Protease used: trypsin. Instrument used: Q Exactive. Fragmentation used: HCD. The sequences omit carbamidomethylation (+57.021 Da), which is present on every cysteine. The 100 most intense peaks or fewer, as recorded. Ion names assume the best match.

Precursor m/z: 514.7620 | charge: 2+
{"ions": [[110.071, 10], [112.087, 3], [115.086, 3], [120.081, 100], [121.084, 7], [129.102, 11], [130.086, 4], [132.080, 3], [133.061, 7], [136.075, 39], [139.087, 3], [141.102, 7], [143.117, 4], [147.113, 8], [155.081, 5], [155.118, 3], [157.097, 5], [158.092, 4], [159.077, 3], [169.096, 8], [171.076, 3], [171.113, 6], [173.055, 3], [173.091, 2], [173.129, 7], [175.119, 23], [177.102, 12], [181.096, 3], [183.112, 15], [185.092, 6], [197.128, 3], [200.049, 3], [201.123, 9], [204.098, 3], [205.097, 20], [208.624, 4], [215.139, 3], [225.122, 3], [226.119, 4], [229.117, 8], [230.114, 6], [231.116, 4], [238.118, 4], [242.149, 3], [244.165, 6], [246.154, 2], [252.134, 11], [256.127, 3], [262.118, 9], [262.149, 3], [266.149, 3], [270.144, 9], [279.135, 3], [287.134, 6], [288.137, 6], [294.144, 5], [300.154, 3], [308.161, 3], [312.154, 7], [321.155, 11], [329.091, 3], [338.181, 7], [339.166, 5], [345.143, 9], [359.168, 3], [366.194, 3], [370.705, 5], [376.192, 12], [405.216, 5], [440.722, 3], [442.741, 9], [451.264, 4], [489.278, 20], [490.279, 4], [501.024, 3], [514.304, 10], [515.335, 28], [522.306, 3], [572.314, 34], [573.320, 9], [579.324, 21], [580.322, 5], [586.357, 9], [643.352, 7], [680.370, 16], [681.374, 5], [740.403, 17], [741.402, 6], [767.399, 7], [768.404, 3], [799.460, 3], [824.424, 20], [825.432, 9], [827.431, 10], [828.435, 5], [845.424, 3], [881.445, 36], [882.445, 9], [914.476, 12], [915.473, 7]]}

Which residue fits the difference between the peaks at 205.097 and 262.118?
The residue matching the gap of 57.021 is glycine (G), residue mass 57.021.

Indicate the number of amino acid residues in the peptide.
A total of 10 residues.

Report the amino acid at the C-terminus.
Arginine (R).

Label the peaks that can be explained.
y1 at 175.119, y2 at 338.181, y3 at 451.264, y4 at 522.306, y5 at 579.324, y6 at 680.370, y7 at 767.399, y8 at 824.424, y9 at 881.445, b2 at 205.097, b3 at 262.118, y1-NH3 at 158.092, y2-NH3 at 321.155, a2 at 177.102, internal TG at 159.077, internal TGA at 230.114, internal GAI at 242.149, imm. R-NH3 at 112.087, imm. F at 120.081, imm. Y at 136.075, imm. F 13C at 121.084, y6 13C at 681.374, y7 13C at 768.404, y8 13C at 825.432, y9 13C at 882.445

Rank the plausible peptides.
FGGSTGAIYR
Confidence: 0.99
Also possible: none

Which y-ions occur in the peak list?
y1, y2, y3, y4, y5, y6, y7, y8 and y9.

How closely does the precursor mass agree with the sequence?
m/z calculated: 514.7616. Resulting error: +0.7 ppm.

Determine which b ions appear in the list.
b2 and b3.

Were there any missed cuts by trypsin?
None.